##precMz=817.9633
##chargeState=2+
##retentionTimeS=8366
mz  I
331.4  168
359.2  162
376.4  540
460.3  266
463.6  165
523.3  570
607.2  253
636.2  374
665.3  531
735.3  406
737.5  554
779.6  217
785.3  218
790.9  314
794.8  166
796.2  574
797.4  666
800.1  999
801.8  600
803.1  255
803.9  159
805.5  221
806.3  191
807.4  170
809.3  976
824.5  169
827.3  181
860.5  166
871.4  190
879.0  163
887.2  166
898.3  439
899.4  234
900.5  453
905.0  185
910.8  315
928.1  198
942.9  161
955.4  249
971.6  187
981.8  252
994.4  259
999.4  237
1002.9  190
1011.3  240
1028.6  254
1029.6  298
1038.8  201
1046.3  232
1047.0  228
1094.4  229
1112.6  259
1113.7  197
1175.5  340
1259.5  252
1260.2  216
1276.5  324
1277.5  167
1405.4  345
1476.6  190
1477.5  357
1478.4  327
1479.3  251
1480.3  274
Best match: [TMT6plex]-ETFQYTLFK[TMT6plex] [0.99]
Calculated monoisotopic mass: 1633.9121 Da; Precursor error: -0.1 ppm; Bonds covered: 8 of 8; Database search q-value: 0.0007; Taxon: Mus musculus; Observed mass: 1633.912 Da
Assignments:
p-18^2+ 809.3
y2 523.3
y4 737.5
y1 376.4
y5 900.5
b5 898.3
b4 735.3
y3 636.2
y7 1175.5
y8 1276.5
b2 460.3
b7 1112.6
y6 1028.6
b3 607.2
b8 1259.5
b6 999.4
b5 isotope 899.4
b7 isotope 1113.7
a1 331.4
y8 isotope 1277.5
b1 359.2

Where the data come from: Species listed for the study: Homo sapiens and Mus musculus. Recorded for this sample: material: hippocampus; tmt channels: Ubqln2 knockout and wild type littermates mixed; method: TMT10-plex SPS-MS3, Orbitrap Fusion; fraction: 3. Protease for the digest: trypsin. How were the ions fragmented? By CID. Low-resolution MS/MS; allow 0.5 m/z on fragment masses.